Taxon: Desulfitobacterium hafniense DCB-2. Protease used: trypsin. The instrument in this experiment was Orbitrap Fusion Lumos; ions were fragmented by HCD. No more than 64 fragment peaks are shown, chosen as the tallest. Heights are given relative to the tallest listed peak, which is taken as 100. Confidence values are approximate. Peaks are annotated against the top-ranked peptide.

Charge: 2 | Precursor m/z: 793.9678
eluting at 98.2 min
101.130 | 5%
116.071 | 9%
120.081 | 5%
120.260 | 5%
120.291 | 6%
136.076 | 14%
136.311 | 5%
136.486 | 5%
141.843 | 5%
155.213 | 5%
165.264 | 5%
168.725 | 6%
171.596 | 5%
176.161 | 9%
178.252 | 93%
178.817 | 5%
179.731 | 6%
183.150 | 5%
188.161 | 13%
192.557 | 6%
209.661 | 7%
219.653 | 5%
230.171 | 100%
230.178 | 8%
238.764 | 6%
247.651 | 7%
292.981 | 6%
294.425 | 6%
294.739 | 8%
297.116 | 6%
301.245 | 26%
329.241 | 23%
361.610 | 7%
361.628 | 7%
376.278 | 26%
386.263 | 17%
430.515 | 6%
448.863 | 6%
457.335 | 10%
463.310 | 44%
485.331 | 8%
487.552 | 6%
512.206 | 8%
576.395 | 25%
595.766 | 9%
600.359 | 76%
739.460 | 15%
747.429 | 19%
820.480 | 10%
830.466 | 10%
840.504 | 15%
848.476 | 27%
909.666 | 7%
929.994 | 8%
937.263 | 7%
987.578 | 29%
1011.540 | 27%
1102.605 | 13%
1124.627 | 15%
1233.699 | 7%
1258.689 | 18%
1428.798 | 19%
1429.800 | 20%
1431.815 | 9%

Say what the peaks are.
376.28  y1
463.31  y2
576.40  y3
739.46  y4
840.50  y5
987.58  y6
1102.61  y7
1258.69  y9
329.24  b1
386.26  b2
485.33  b3
600.36  b4
747.43  b5
848.48  b6
1011.54  b7
1124.63  b8
830.47  b6-H2O
301.25  a1
457.34  a3
820.48  a6
120.08  immonium F
136.08  immonium Y
230.17  cleaved tag

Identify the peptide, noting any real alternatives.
{"[TMT6plex]-VGVDFTYISK[TMT6plex]": 0.99}

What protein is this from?
Transcriptional regulator, XRE family (Dhaf_0650, B8FVS9), residues 26 to 35.

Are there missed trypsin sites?
None were missed.

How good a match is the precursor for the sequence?
From the calculated m/z, 793.9633, an error of +5.6 ppm follows.

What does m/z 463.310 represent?
The peak at m/z 463.310 is assigned to y2, which represents the last 2 residues (SK), charge 1+.